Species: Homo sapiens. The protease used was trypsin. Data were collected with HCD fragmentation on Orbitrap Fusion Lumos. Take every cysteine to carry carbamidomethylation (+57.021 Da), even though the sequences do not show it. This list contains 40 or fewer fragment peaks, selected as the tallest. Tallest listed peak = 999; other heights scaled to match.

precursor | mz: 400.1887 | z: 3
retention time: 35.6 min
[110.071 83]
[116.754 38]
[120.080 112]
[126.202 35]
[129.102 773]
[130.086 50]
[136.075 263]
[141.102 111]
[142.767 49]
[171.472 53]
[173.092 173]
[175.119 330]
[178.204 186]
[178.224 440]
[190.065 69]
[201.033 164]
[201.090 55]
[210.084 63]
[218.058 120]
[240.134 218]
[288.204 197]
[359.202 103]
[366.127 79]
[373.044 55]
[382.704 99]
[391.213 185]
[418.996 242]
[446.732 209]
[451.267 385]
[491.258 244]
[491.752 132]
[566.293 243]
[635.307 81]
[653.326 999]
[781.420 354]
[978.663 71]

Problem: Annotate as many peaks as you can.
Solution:
y1 175.119
y2 288.204
y3 451.267
y4 566.293
y5 653.326
y6 781.420
y6(2+) 391.213
y8(2+) 491.258
b2 218.058
y5-H2O 635.307
y6-NH3(2+) 382.704
y7-H2O(2+) 446.732
a2 190.065
int SDY 366.127
immonium Y 136.075

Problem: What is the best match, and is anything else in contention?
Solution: GCAEKSDYIR
Certainty: 0.99

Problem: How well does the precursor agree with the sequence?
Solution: Taking 400.1889 as the calculated m/z, the error equals -0.5 ppm.

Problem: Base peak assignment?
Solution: At m/z 653.326 the ion is y5, which denotes the last 5 residues (SDYIR), charge 1+.

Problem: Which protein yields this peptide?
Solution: Mesencephalic astrocyte-derived neurotrophic factor (MANF, P55145), residues 153 to 162.